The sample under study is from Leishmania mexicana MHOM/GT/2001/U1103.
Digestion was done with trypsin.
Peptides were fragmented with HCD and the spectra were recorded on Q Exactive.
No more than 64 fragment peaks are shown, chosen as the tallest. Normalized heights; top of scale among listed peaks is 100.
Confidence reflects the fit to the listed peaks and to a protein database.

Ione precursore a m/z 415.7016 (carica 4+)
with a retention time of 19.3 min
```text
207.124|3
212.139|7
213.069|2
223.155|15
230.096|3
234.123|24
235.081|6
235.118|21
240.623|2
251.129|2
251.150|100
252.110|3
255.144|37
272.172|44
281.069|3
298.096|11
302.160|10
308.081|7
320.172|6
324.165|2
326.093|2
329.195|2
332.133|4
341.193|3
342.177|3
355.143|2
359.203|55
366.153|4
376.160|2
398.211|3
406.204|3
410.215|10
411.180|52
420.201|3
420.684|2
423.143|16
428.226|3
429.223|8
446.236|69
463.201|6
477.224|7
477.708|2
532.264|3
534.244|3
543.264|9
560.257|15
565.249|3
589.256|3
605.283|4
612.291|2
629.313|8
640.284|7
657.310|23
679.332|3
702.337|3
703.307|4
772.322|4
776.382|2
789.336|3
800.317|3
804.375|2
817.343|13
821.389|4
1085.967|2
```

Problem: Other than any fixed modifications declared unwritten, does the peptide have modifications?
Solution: Yes, it carries carbamidomethylation on C3.

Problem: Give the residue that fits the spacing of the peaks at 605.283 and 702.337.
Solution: A gap of 97.054 fits proline (P), residue mass 97.053.

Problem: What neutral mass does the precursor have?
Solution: It comes to 1658.777 Da, via (m/z − 1.00728) × 4.

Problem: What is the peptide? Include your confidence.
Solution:
1. LHC[Carbamidomethyl]PPPHNNFSSPR, 99%

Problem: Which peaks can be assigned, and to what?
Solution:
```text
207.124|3 int. PH-CO
212.139|7 ?
213.069|2 ?
223.155|15 a2
230.096|3 ?
234.123|24 ?
235.081|6 ?
235.118|21 int. PH
240.623|2 ?
251.129|2 ?
251.150|100 b2
252.110|3 int. HN
255.144|37 y2-NH3
272.172|44 y2
281.069|3 ?
298.096|11 int. HC[Carbamidomethyl]
302.160|10 ?
308.081|7 ?
320.172|6 ?
324.165|2 ?
326.093|2 ?
329.195|2 ?
332.133|4 ?
341.193|3 y3-H2O
342.177|3 y3-NH3
355.143|2 int. C[Carbamidomethyl]PP
359.203|55 y3
366.153|4 int. HNN
376.160|2 int. NNF
398.211|3 ?
406.204|3 ?
410.215|10 ?
411.180|52 b3
420.201|3 b7++
420.684|2 ?
423.143|16 ?
428.226|3 y4-H2O
429.223|8 int. PPPH
446.236|69 y4
463.201|6 int. PHNN
477.224|7 b8++
477.708|2 ?
532.264|3 ?
534.244|3 b9++
543.264|9 int. PPPHN
560.257|15 int. PPHNN
565.249|3 ?
589.256|3 ?
605.283|4 b5
612.291|2 ?
629.313|8 ?
640.284|7 ?
657.310|23 int. PPPHNN
679.332|3 ?
702.337|3 b6
703.307|4 ?
772.322|4 ?
776.382|2 ?
789.336|3 ?
800.317|3 ?
804.375|2 ?
817.343|13 ?
821.389|4 y7
1085.967|2 ?
```

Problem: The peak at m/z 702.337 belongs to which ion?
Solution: The m/z 702.337 peak is b6, meaning the first 6 residues (LHCPPP), charge 1+.

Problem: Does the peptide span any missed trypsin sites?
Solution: Count: 0.

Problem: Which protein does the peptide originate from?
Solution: Flagellum targeting protein kharon1 (LMXM_36_5850, E9AU20), residues 54 to 67.

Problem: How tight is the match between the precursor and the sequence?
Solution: Expected m/z 415.7007; deviation +2.2 ppm.